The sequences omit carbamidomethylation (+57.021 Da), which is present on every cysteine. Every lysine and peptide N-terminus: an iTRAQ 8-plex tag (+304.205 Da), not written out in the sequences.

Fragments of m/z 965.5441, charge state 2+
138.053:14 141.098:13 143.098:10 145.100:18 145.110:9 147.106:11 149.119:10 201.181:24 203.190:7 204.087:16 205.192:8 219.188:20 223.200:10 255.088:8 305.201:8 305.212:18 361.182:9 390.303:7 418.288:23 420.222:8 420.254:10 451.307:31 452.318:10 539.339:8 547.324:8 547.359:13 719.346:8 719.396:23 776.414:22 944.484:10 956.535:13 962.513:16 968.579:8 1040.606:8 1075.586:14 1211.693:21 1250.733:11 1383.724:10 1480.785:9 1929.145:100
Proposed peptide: LEGDGSVLFGAEK - probable, 90%
Chemical formula: C72[13C]14H140N20[15N]2O27; Monoisotopic mass: 1929.0669 Da; Error: +3.5 ppm; Intensity explained: 27%; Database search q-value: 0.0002; Observed mass: 1929.074 Da; Stretches of unproven order: L1-E2, G3-D4, S6-V7, F9-K13
Assigned peaks: [(305.212, "whole tag"), (390.303, "a(1)"), (719.396, "b(4)"), (776.414, "b(5)"), (944.484, "b(7)-H2O"), (956.535, "precursor-H2O²⁺"), (962.513, "b(7)"), (968.579, "y(6)"), (1075.586, "b(8)"), (1211.693, "y(9)"), (1383.724, "y(11)")]

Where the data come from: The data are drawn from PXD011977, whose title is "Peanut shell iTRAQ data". Material from Arachis hypogaea was analysed. iTRAQ-labelled peptides pooled, fractionated by high-pH (pH 9.8) reversed-phase HPLC on a Prominence system, fractions analysed on a TripleTOF 5600. Recorded for this sample: run type: fraction series; material: shell; extract: high-pH reversed-phase peptide fraction; itraq channels: mixed treatment conditions. The digesting enzyme was trypsin. Instrument | TripleTOF 5600.